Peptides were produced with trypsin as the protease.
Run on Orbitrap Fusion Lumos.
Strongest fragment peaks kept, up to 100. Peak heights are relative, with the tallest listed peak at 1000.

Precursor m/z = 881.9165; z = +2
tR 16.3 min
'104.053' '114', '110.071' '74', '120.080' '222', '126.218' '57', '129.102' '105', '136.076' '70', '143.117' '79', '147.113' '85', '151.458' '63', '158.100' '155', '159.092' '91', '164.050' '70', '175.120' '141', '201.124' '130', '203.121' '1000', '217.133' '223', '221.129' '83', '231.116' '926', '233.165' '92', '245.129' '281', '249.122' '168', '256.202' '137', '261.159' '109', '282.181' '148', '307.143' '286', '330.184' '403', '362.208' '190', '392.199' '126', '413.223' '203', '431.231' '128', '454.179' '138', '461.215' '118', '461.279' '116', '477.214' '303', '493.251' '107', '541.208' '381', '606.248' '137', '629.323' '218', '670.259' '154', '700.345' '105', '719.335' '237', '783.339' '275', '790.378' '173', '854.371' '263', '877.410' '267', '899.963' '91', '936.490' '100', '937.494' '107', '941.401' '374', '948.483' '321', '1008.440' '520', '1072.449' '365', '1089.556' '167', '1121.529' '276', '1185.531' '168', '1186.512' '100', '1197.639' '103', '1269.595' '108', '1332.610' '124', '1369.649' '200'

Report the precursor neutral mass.
The m/z less the proton mass (1.00728), all multiplied by 2, is 1761.818 Da.

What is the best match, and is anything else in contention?
MVVTFLMSALESM(ox)C(cam)K (confidence 0.99)

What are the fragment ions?
imm M = 104.053, imm F = 120.080, y1-H2O = 129.102, y1 = 147.113, int(VT) = 201.124, a2 = 203.121, int(TF-CO) = 221.129, b2 = 231.116, int(FL-CO) = 233.165, int(TF) = 249.122, int(FL) = 261.159, y2 = 307.143, b3 = 330.184, int(TFL) = 362.208, int(FLM) = 392.199, b4-H2O = 413.223, b4 = 431.231, y3 = 454.179, y4-CH4SO = 477.214, int(TFLM) = 493.251, y4 = 541.208, y5 = 670.259, y6-CH4SO = 719.335, y6 = 783.339, y7-CH4SO = 790.378, y7 = 854.371, y8-CH4SO = 877.410, y8 = 941.401, y9 = 1072.449, y10-CH4SO = 1121.529, y10 = 1185.531, y11 = 1332.610, y12-CH4SO = 1369.649

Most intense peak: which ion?
The identity of the m/z 203.121 peak is a2: the first 2 residues (MV), charge 1+, minus CO.